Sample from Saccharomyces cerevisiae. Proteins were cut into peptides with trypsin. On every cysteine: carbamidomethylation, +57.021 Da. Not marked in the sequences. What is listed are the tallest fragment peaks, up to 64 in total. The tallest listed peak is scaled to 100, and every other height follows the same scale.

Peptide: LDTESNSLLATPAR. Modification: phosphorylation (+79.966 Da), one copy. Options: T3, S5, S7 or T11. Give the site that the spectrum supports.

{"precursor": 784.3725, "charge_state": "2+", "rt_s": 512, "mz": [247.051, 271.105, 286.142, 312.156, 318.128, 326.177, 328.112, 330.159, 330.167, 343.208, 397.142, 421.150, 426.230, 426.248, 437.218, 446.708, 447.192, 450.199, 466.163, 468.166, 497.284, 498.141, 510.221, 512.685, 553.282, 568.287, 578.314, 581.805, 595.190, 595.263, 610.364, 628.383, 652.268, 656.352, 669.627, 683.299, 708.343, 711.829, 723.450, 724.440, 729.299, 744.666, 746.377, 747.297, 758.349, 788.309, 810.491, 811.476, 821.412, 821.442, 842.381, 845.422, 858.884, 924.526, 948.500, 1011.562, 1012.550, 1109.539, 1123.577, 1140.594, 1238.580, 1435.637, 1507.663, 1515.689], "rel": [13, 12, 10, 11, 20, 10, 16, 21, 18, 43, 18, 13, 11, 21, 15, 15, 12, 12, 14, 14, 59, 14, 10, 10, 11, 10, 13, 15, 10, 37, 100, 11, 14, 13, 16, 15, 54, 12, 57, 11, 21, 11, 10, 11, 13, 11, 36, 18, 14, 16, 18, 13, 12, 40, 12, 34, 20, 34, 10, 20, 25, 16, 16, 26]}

A fit to y5 at 595.263, y6 at 708.343 and y7 at 821.442 is obtained with T11 and not with S7. Putting the modification on T11 matches y5 at 595.263, y6 at 708.343 and y7 at 821.442; putting it on S5 does not. Looking at y5 at 595.263, y6 at 708.343 and y10 at 1109.539, the match is with T11, not with T3. Site: T11. Peptide: LDTESNSLLAT[Phospho]PAR.

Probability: 0.99
Interpreted peaks: [(312.156, "b3-H2O"), (318.128, "internal TES"), (330.167, "b3"), (343.208, "y3"), (421.150, "internal AT[Phospho]PA"), (426.248, "y4-H3PO4"), (497.284, "y5-H3PO4"), (595.263, "y5"), (610.364, "y6-H3PO4"), (708.343, "y6"), (723.450, "y7-H3PO4"), (729.299, "b7-H2O"), (810.491, "y8-H3PO4"), (821.442, "y7"), (842.381, "b8-H2O"), (924.526, "y9-H3PO4"), (1011.562, "y10-H3PO4"), (1109.539, "y10"), (1140.594, "y11-H3PO4"), (1238.580, "y11")]